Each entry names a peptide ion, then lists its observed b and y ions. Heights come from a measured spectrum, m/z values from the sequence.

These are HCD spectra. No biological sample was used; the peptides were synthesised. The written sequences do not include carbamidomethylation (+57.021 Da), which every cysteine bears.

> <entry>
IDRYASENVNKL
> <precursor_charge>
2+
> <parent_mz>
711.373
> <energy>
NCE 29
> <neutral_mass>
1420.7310
132.102 [2] "y1", 229.118 [3] "b2", 260.197 [68] "y2", 374.240 [43] "y3", 385.219 [13] "b3"
418.201 [3] "b7++", 473.308 [7] "y4", 475.222 [31] "b8++", 524.757 [15] "b9++", 548.283 [6] "b4"
581.778 [7] "b10++", 587.351 [10] "y5", 597.317 [34] "y10++", 619.320 [26] "b5", 645.826 [16] "b11++"
654.831 [58] "y11++", 706.352 [12] "b6", 716.394 [3] "y6", 803.426 [5] "y7", 835.394 [33] "b7"
874.463 [3] "y8", 949.437 [70] "b8", 1037.526 [4] "y9", 1048.506 [93] "b9", 1162.549 [100] "b10"
1290.644 [3] "b11"

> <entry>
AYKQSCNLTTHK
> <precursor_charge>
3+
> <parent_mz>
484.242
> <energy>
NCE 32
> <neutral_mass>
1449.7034
147.113 [50] "y1", 235.108 [22] "b2", 284.172 [51] "y2", 385.219 [24] "y3", 486.267 [100] "y4"
578.293 [22] "b5", 599.351 [33] "y5", 608.809 [60] "y10++", 690.340 [23] "y11++", 713.394 [31] "y6"
960.457 [18] "y8"

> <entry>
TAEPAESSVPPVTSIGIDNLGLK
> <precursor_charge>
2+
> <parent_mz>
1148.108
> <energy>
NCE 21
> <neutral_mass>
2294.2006
147.113 [1] "y1", 173.092 [1] "b2", 302.135 [1] "b3", 317.218 [3] "y3", 399.187 [1] "b4"
470.225 [3] "b5", 544.345 [1] "y5", 599.267 [7] "b6", 659.372 [3] "y6", 686.299 [5] "b7"
712.411 [4] "y14++", 772.456 [1] "y7", 773.331 [5] "b8", 829.478 [6] "y8", 872.400 [58] "b9"
942.562 [1] "y9", 969.452 [1] "b10", 997.544 [20] "y20++", 1029.594 [3] "y10", 1062.065 [3] "y21++"
1130.642 [6] "y11", 1165.573 [3] "b12", 1266.621 [2] "b13", 1326.763 [3] "y13", 1353.653 [1] "b14"
1423.816 [100] "y14", 1466.737 [1] "b15", 1522.884 [3] "y15", 1609.916 [2] "y16", 1636.843 [1] "b17"
1696.948 [3] "y17", 1825.991 [1] "y18", 1978.997 [1] "b20", 1994.080 [1] "y20"

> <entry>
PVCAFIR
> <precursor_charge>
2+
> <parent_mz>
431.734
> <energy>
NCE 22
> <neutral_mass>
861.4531
175.119 [5] "y1", 197.128 [42] "b2", 288.203 [2] "y2", 333.673 [4] "y5++", 357.159 [11] "b3"
383.207 [5] "y6++", 428.196 [3] "b4", 435.271 [7] "y3", 506.309 [16] "y4", 575.265 [2] "b5"
666.339 [100] "y5", 688.349 [1] "b6", 765.408 [21] "y6"

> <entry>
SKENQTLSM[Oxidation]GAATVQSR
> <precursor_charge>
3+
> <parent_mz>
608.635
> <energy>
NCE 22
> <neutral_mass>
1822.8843
216.134 [10] "b2", 295.666 [9] "y5++", 331.185 [8] "y6++", 390.210 [27] "y3", 401.209 [8] "b7++"
468.732 [17] "y9++", 489.278 [35] "y4", 512.248 [33] "y10++", 518.242 [8] "b9++", 546.753 [31] "b10++"
568.790 [20] "y11++", 582.272 [47] "b11++", 590.326 [64] "y5", 617.790 [28] "b12++", 661.363 [100] "y6"
668.314 [19] "b13++", 688.326 [10] "b6", 732.400 [10] "y7", 789.421 [44] "y8", 801.410 [26] "b7"
888.442 [11] "b8", 1163.536 [7] "b11"

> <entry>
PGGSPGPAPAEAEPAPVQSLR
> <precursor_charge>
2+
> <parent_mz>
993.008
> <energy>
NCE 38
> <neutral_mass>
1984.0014
155.081 [58] "b2", 175.119 [21] "y1", 212.103 [22] "b3", 288.203 [6] "y2", 299.135 [36] "b4"
375.235 [11] "y3", 396.188 [9] "b5", 453.209 [10] "b6", 503.294 [9] "y4", 550.262 [2] "b7"
602.362 [2] "y5", 621.299 [13] "b8", 682.862 [5] "y13++", 699.415 [26] "y6", 718.352 [1] "b9"
766.907 [1] "y15++", 770.452 [5] "y7", 789.389 [1] "b10", 795.418 [1] "y16++", 843.944 [6] "y17++"
867.505 [100] "y8", 918.432 [1] "b11", 989.469 [2] "b12", 996.547 [15] "y9", 1067.584 [29] "y10"
1118.511 [1] "b13", 1196.627 [13] "y11", 1267.664 [10] "y12", 1364.717 [79] "y13", 1435.754 [7] "y14"
1532.807 [13] "y15", 1589.828 [9] "y16", 1686.881 [6] "y17"

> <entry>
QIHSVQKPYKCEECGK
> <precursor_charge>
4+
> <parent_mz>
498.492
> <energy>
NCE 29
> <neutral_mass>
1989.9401
147.113 [16] "y1", 204.134 [6] "y2", 247.107 [31] "y4++", 361.198 [5] "b9+++", 364.165 [9] "y3"
390.835 [11] "y9+++", 391.644 [6] "y6++", 433.534 [6] "y10+++", 455.691 [5] "y7++", 476.220 [5] "y11+++"
493.208 [18] "y4", 509.243 [5] "y12+++", 538.253 [26] "y13+++", 583.940 [42] "y14+++", 585.750 [100] "y9++"
615.619 [9] "b15+++", 621.634 [8] "y15+++", 622.250 [16] "y5", 649.797 [10] "y10++", 713.826 [6] "y11++"
782.281 [15] "y6", 806.877 [8] "y13++", 910.376 [5] "y7", 1170.492 [5] "y9"

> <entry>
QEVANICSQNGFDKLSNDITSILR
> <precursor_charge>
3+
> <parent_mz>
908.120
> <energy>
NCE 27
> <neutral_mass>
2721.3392
175.119 [11] "y1", 258.108 [40] "b2", 288.203 [5] "y2", 357.177 [24] "b3", 428.214 [7] "b4"
488.319 [6] "y4", 542.257 [5] "b5", 589.367 [10] "y5", 630.370 [9] "y11++", 655.341 [11] "b6"
687.883 [6] "y12++", 702.451 [15] "y6", 789.928 [8] "y14++", 817.478 [9] "y7", 846.949 [14] "y15++"
910.979 [7] "y16++", 931.521 [14] "y8", 954.495 [37] "y17++", 1018.553 [30] "y9", 1034.510 [100] "y18++"
1091.052 [26] "y19++", 1131.637 [11] "y10", 1148.073 [41] "y20++", 1183.592 [45] "y21++", 1233.126 [33] "y22++"
1259.732 [6] "y11", 1297.648 [4] "y23++"

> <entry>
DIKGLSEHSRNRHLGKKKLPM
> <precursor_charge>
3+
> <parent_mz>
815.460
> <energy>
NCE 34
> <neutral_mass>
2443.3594
247.111 [100] "y2", 360.195 [6] "y3", 414.235 [3] "b4", 697.368 [3] "b12++", 850.951 [6] "b15++"
851.494 [6] "y14++", 914.998 [3] "b16++", 979.046 [9] "b17++", 1043.093 [23] "b18++", 1044.584 [10] "y18++"
1099.635 [35] "b19++", 1108.631 [5] "y19++"